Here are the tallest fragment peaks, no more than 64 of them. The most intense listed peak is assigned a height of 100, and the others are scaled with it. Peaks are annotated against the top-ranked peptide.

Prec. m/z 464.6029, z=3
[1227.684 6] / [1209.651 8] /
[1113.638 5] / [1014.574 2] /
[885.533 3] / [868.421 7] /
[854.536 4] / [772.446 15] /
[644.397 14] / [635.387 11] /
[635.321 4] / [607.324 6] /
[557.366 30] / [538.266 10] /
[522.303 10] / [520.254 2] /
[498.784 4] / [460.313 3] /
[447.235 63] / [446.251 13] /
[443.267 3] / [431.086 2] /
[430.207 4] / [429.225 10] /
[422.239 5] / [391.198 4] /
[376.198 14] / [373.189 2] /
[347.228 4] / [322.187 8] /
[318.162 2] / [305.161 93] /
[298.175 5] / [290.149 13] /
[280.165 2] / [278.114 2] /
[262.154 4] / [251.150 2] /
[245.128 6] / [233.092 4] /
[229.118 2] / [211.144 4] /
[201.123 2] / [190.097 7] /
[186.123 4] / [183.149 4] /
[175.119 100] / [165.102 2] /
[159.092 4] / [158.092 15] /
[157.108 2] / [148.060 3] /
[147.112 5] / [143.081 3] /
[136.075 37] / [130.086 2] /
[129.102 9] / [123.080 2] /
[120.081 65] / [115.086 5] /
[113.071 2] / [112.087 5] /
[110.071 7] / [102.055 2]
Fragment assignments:
y1+	147.11
y3+	347.23
y4+	460.31
y5+	557.37
y6+	644.40
y8+	854.54
b3+	391.20
b4+	538.27
b5+	635.32
b5++	318.16
y1-H2O+	129.10
y1-NH3+	130.09
b3-H2O+	373.19
b4-H2O+	520.25
b11-H2O+	1227.68
a5+	607.32
int PLS-H2O	280.17
int PLS	298.18
immonium F	120.08
Proposed sequence: FDKFPLSPLSLK, secure, 99%
Formula: C68H106N14O17 | Calculated monoisotopic mass: 1390.7860 Da | Mass error: +0.6 ppm | Matched intensity: 25% | Bonds covered: 8 of 11 | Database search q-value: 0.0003 | Stretches of unproven order: F1-K3, S10-L11

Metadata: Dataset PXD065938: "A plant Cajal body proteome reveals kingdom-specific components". The biological material was derived from Nicotiana benthamiana. Formaldehyde-fixed leaves; FANS then FAPS of CoilinA-GFP particles, ultracentrifugation; or TurboID biotin labelling with streptavidin enrichment. SDS-PAGE in-gel digestion, C18 StageTips; nanoLC-MS/MS on Exploris 480 (top20 HCD) or Q Exactive HF (top7). Conditions of this sample: material: leaf nuclear fractions and isolated Cajal bodies; extract: fluorescence-activated sorted nuclei and particles, crosslink reversed; method: label-free, Orbitrap Exploris 480, top20 HCD; pooled peak list. Digested with trypsin. Processing: isotope clusters collapsed and converted to charge 1; other peaks left as measured.